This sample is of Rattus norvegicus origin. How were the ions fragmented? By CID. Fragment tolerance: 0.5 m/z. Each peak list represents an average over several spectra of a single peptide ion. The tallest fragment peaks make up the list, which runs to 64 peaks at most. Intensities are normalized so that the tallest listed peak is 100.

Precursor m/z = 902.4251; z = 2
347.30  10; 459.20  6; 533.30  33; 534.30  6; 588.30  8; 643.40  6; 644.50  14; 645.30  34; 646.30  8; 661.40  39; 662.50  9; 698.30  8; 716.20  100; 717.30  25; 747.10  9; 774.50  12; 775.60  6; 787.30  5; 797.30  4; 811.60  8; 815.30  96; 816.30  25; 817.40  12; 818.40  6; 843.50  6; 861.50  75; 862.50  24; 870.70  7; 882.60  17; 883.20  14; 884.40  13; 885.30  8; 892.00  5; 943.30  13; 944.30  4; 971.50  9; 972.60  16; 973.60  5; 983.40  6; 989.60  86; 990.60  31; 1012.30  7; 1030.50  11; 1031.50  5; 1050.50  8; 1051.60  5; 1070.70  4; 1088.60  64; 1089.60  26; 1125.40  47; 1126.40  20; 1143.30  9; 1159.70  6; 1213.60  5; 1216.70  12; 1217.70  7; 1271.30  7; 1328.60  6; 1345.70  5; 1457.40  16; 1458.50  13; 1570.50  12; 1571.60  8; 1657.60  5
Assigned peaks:
| m/z | ion |
|---|---|
| 347.30 | y3 |
| 459.20 | b4 |
| 533.30 | y5 |
| 534.30 | y5 isotope |
| 588.30 | b5 |
| 643.40 | y6-H2O |
| 645.30 | b6 |
| 646.30 | b6 isotope |
| 661.40 | y6 |
| 662.50 | y6 isotope |
| 698.30 | b7-H2O |
| 716.20 | b7 |
| 717.30 | b7 isotope |
| 747.10 | y14++ |
| 774.50 | y7 |
| 775.60 | y7 isotope |
| 787.30 | a8 |
| 797.30 | b8-H2O |
| 811.60 | y15++ |
| 815.30 | b8 |
| 816.30 | b8 isotope |
| 843.50 | y8-H2O |
| 861.50 | y8 |
| 862.50 | y8 isotope |
| 943.30 | b9 |
| 944.30 | b9 isotope |
| 971.50 | y9-H2O |
| 972.60 | y9-NH3 |
| 973.60 | y9-NH3 isotope |
| 989.60 | y9 |
| 990.60 | y9 isotope |
| 1012.30 | b10-H2O |
| 1030.50 | b10 |
| 1031.50 | b10 isotope |
| 1070.70 | y10-H2O |
| 1088.60 | y10 |
| 1089.60 | y10 isotope |
| 1159.70 | y11 |
| 1216.70 | y12 |
| 1217.70 | y12 isotope |
| 1328.60 | b13 |
| 1345.70 | y13 |
Best candidate: Q(pyro)AEM(ox)EGAVQSIQGELSK
Confidence: almost certain, 99%
Close rivals: none
Mods: cyclisation to pyroglutamate on Q1 and oxidation on M4
Formula: C74H122N20O30S
Monoisotopic mass: 1802.8356 Da
Matched intensity: 77%
Bonds covered: 13 of 16
Protein match: Caveolae-associated protein 1 (Cavin1, P85125)
Position in protein: 81-97
Organism: Rattus norvegicus
Order not shown by the fragments: Q1-A2, L15-K17